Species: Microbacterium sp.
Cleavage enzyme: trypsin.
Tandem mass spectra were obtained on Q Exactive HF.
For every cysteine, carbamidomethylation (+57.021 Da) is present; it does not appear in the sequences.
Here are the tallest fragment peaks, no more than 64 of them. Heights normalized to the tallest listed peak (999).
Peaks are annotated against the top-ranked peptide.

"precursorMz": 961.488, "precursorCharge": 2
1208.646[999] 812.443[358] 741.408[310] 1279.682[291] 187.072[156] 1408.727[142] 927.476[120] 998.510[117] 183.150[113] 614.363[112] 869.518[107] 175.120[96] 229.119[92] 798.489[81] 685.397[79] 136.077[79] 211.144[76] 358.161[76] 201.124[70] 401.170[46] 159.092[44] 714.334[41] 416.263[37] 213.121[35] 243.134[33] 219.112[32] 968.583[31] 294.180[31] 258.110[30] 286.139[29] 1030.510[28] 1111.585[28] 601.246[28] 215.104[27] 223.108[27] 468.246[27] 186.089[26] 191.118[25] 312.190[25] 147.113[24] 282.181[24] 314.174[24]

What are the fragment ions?
y1 at 175.12; y4 at 416.26; y7 at 741.41; y8 at 812.44; y9 at 927.48; y10 at 998.51; y11 at 1111.59; y12 at 1208.65; y13 at 1279.68; y14 at 1408.73; b2 at 187.07; b3 at 286.14; b4 at 401.17; b7 at 714.33; int(PL-CO) at 183.15; int(EV-CO) at 201.12; int(PL) at 211.14; int(VD) at 215.10; int(EV) at 229.12; int(LE) at 243.13; int(ADA) at 258.11; int(APL) at 282.18; int(LEA) at 314.17; int(DLE) at 358.16; int(PLADA) at 468.25

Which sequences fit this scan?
{"GEVDLEAPLADAPPMGLAR": "99%"}

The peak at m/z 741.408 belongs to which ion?
For m/z 741.408, the assignment is y7: the last 7 residues (PPMGLAR), charge 1+.

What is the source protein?
Alpha-ketoacid dehydrogenase subunit beta (NMQ05_09280, A0ACD4B147, Microbacterium maritypicum), residues 181 to 199.

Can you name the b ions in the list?
b2, b3, b4 and b7.

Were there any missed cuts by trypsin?
No site was missed.